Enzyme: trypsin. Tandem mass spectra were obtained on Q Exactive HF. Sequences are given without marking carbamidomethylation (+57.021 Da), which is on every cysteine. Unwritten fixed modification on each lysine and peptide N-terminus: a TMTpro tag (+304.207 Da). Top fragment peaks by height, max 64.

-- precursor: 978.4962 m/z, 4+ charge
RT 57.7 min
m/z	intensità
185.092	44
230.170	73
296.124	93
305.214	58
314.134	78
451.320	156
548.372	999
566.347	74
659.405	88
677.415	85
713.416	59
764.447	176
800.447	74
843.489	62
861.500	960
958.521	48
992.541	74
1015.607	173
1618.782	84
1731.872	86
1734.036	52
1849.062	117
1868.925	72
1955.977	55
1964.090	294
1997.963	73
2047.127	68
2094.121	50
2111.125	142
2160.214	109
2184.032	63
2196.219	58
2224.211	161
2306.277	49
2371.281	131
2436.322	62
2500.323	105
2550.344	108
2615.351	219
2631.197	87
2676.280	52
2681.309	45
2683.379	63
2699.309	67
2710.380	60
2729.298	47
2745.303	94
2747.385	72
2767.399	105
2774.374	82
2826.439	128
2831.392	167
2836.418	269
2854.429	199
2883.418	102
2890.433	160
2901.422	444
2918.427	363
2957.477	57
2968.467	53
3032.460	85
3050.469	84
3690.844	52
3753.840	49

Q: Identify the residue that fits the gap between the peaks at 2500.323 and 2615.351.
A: Subtraction gives 115.028, which matches the residue mass of aspartate (D) (115.027).

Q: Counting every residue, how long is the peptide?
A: Its length is 23 residues.

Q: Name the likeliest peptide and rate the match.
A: YKDSAQKDDM(+15.99)IFEDCGSMPSEPK - confident, 99%

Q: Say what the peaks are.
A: 185.092 int PS, 296.124 int PSE-H2O, 305.214 tag ion, 314.134 int PSE, 451.320 y1, 548.372 y2, 659.405 y3-H2O, 677.415 y3, 764.447 y4, 843.489 y5-H2O, 861.500 y5, 992.541 y6, 1015.607 b3, 1734.036 b7, 1849.062 b8, 1955.977 precursor^2, 1964.090 b9, 2047.127 b10-CH4SO, 2111.125 b10, 2160.214 b11-CH4SO, 2196.219 a11, 2224.211 b11, 2371.281 b12, 2436.322 b13-CH4SO, 2500.323 b13, 2615.351 b14, 2901.422 b17-H2O, 3032.460 b18-H2O, 3050.469 b18

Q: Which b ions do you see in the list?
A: b3, b7, b8, b9, b10, b11, b12, b13, b14 and b18.

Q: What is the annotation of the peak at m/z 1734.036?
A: Peak m/z 1734.036 -> b7: the first 7 residues (YKDSAQK), charge 1+.

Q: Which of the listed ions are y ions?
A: y1, y2, y3, y4, y5 and y6.